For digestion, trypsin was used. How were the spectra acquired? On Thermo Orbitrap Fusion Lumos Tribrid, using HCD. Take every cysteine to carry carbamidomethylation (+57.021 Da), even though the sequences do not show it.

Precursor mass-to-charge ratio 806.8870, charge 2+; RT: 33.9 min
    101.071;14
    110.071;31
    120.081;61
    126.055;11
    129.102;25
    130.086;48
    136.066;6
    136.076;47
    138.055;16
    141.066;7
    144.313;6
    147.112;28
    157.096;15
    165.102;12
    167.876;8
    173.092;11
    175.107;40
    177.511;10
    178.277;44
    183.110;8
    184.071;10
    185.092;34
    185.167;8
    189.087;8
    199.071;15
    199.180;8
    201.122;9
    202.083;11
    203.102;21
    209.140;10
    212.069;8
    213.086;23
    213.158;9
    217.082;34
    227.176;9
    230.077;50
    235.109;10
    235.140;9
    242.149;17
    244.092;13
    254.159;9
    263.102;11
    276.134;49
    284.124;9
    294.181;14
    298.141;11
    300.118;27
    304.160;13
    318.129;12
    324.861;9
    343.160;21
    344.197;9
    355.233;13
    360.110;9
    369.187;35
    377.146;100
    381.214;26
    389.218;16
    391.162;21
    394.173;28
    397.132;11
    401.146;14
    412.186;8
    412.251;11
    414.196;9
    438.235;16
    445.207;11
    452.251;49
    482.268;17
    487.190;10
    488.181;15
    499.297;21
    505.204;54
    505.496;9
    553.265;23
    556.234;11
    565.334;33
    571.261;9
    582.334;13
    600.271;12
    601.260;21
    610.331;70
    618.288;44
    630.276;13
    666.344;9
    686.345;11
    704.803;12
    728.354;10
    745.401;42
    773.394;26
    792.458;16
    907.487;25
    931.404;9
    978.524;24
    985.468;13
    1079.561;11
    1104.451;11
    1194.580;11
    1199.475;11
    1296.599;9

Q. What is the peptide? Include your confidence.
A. TTDTDTADQVIASFK (secure, 99%)

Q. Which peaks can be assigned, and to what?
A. imm. Q 101.071, imm. F 120.081, y1-H2O 129.102, y1-NH3 130.086, y1 147.112, a2 175.107, b2-H2O 185.092, b2 203.102, y2 294.181, b3-H2O 300.118, b3 318.129, internal-DQV 343.160, y3 381.214, internal-ADQV 414.196, y4 452.251, y5 565.334, y7 792.458, y8 907.487, y9 978.524, y10 1079.561

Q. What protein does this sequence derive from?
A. Alpha-actinin-4 (ACTN4, O43707), residues 839 to 853.

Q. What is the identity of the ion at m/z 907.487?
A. The identity of the m/z 907.487 peak is y8: the last 8 residues (DQVIASFK), charge 1+.

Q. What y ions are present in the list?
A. y1, y2, y3, y4, y5, y7, y8, y9 and y10.